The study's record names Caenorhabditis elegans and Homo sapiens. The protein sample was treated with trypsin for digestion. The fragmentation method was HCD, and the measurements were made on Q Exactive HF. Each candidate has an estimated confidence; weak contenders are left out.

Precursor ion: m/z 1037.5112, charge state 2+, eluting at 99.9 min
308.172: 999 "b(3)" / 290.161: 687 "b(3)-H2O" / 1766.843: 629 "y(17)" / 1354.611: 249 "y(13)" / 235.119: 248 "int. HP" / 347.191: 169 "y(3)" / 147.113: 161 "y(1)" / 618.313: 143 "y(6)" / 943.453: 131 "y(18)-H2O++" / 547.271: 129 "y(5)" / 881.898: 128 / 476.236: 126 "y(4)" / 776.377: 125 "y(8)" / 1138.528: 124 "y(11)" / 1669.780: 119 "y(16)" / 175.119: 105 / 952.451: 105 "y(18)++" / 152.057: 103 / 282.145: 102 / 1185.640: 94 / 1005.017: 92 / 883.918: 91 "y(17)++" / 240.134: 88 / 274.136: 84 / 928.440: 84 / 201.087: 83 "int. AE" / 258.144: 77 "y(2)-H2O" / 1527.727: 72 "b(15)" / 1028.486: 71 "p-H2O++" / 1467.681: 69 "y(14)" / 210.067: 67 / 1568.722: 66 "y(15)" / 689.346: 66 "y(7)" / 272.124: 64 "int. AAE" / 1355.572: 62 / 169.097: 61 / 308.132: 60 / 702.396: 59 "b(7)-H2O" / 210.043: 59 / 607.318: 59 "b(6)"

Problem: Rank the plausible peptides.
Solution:
#1 GIHPTTISESFQSAAAEAEK (almost certain, 99%)

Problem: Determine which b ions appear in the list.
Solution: b3, b6 and b15.

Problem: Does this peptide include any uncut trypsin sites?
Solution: No, none.

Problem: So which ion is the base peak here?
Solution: Peak m/z 308.172 -> b(3): the first 3 residues (GIH), charge 1+.

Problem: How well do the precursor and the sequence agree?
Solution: By calculation the m/z is 1037.5080, which means an error of +3.1 ppm.